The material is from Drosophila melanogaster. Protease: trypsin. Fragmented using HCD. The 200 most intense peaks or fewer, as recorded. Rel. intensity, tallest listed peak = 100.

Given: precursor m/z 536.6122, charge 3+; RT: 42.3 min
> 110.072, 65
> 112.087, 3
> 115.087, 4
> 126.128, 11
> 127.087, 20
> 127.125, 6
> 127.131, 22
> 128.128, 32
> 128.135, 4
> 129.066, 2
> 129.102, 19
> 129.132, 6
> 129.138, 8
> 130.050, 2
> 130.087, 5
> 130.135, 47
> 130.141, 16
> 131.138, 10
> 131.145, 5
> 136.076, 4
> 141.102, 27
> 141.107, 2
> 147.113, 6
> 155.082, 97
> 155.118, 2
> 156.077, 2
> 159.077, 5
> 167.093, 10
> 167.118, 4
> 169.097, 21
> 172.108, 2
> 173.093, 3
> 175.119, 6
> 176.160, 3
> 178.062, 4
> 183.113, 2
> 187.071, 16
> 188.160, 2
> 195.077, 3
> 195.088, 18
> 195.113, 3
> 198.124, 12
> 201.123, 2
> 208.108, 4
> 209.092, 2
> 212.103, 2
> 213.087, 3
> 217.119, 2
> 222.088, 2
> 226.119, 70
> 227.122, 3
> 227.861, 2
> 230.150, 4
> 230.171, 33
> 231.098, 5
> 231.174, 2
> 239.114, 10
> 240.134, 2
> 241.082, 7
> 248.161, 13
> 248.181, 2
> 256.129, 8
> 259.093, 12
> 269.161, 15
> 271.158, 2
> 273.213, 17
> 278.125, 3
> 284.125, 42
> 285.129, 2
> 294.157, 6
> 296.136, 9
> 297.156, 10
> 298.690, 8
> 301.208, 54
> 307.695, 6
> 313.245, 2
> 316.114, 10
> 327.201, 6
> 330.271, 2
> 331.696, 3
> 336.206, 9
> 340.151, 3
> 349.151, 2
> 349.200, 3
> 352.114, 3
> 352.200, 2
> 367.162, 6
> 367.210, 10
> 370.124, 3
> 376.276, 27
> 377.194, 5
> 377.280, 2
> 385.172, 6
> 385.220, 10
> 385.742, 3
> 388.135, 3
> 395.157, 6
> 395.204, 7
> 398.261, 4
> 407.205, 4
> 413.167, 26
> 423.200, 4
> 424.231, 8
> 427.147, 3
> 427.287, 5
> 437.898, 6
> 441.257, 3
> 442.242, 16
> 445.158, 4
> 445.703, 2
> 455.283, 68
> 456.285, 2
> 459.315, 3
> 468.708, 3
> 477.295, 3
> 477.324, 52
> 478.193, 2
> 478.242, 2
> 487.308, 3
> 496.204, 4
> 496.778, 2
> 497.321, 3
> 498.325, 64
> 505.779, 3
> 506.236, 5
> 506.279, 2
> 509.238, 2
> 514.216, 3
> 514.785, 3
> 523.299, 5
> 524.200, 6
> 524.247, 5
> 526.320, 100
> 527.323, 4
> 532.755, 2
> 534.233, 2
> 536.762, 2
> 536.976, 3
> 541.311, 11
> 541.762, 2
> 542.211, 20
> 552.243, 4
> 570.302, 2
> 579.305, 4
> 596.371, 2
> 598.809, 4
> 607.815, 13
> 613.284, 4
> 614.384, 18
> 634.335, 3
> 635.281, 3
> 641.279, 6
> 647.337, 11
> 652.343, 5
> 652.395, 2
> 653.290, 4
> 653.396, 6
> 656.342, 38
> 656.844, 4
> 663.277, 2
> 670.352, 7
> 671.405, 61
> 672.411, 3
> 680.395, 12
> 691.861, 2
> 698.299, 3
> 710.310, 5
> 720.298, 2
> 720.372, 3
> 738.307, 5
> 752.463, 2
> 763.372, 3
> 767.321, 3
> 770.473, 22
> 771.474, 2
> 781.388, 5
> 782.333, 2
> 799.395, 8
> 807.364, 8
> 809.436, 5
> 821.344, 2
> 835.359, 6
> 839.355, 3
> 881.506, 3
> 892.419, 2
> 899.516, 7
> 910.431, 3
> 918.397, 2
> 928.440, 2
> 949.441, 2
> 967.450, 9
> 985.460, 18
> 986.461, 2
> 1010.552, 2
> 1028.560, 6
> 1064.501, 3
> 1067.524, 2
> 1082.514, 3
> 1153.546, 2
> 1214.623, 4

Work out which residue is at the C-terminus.
K, that is, lysine.

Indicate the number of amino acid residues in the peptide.
The peptide has 14 residues.

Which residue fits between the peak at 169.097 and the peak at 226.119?
The gap is 57.022, which matches glycine (G), residue mass 57.021.

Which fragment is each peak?
376.276 (y1 +K[+229.1629]); 477.324 (y2 +T); 614.384 (y3 +H); 307.695 (y3^2); 671.405 (y4 +G); 336.206 (y4^2); 770.473 (y5 +V); 385.742 (y5^2); 899.516 (y6 +E); 1028.560 (y7 +E); 514.785 (y7^2); 579.305 (y8^2 +E); 1214.623 (y9 +G); 607.815 (y9^2); 656.342 (y10^2 +P); 691.861 (y11^2 +A); 720.372 (y12^2 +G); 169.097 (b2 +AP); 226.119 (b3 +G); 297.156 (b4 +A); 459.315 (y2-18); 596.371 (y3-18); 298.690 (y3-18^2); 653.396 (y4-18); 327.201 (y4-18^2); 752.463 (y5-18); 881.506 (y6-18); 441.257 (y6-18^2); 1010.552 (y7-18); 505.779 (y7-18^2); 570.302 (y8-18^2); 598.809 (y9-18^2); 647.337 (y10-18^2); 208.108 (b3-18); 141.102 (a2); 198.124 (a3); 269.161 (a4); 278.125 (internal-GHT-18); 284.125 (internal-PGE); 294.157 (internal-VGH); 296.136 (internal-GHT); 316.114 (internal-GEE); 370.124 (internal-EEE-18); 388.135 (internal-EEE); 395.204 (internal-VGHT); 413.167 (internal-PGEE); 423.200 (internal-EVGH); 445.158 (internal-GEEE); 509.238 (internal-PGAPGE); 542.211 (internal-PGEEE); 641.279 (internal-PGEEEV); 110.072 (Imm-H); 230.171 (cleaved tag); 126.128 (tag reporter); 127.125 (tag reporter); 127.131 (tag reporter); 128.128 (tag reporter); 128.135 (tag reporter); 129.132 (tag reporter); 129.138 (tag reporter); 130.135 (tag reporter); 130.141 (tag reporter); 131.138 (tag reporter); 131.145 (tag reporter); 227.122 (b3 iso1); 231.174 (cleaved tag iso1); 285.129 (internal-PGE iso1); 377.280 (y1 iso1); 506.279 (y7-18^2 iso1); 656.844 (y10^2 iso1); 672.411 (y4 iso1); 771.474 (y5 iso1)

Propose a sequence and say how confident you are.
1) APGAPGEEEVGHTK[+229.1629] | 99%